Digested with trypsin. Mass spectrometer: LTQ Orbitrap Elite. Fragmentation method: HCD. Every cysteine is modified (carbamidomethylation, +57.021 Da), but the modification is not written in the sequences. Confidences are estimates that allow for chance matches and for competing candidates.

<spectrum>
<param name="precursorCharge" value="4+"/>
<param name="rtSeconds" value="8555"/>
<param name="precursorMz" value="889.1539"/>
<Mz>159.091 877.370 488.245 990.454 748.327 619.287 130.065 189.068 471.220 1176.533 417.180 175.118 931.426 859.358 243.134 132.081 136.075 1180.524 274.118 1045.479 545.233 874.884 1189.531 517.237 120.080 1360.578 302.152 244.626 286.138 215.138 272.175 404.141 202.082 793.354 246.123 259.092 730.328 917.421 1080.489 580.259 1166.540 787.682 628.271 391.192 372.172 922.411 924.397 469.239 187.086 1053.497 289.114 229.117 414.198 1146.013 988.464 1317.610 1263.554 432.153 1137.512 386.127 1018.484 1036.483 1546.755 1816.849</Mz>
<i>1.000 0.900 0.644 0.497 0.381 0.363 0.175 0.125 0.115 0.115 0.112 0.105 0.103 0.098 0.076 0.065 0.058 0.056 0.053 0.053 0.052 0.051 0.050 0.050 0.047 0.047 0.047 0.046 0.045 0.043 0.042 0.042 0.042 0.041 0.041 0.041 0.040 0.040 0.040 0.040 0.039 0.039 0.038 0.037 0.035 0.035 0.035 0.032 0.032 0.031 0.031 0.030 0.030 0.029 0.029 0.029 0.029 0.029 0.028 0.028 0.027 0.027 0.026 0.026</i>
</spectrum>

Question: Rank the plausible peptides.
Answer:
#1 MGLDGATYDLEGHPQYLLDSNSWIEEMPSER | near certain

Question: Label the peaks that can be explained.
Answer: 159.091 = Imm-W, 877.370 = y7, 488.245 = y4, 990.454 = y8, 748.327 = y6, 619.287 = y5, 189.068 = b2, 471.220 = y4-NH3, 1176.533 = y9, 417.180 = b4, 175.118 = y1, 931.426 = b17++, 859.358 = y7-H2O, 243.134 = internal-LE, 136.075 = Imm-Y, 1180.524 = b22-H2O++, 274.118 = internal-SW, 1045.479 = b19++, 545.233 = b6, 874.884 = b16++, 1189.531 = b22++, 1360.578 = b13, 302.152 = b3, 244.626 = y4++, 286.138 = internal-GLD, 215.138 = internal-LE-CO, 404.141 = internal-DSNS, 202.082 = internal-SN, 793.354 = b15++, 246.123 = internal-SW-CO, 259.092 = internal-EE, 1080.489 = b20-NH3++, 580.259 = y9-NH3++, 628.271 = b7-H2O, 391.192 = y3, 372.172 = internal-IEE, 922.411 = b17-H2O++, 289.114 = internal-SNS, 229.117 = internal-LD, 1146.013 = b21++, 1263.554 = y10, 1137.512 = b21-NH3++, 1036.483 = b19-H2O++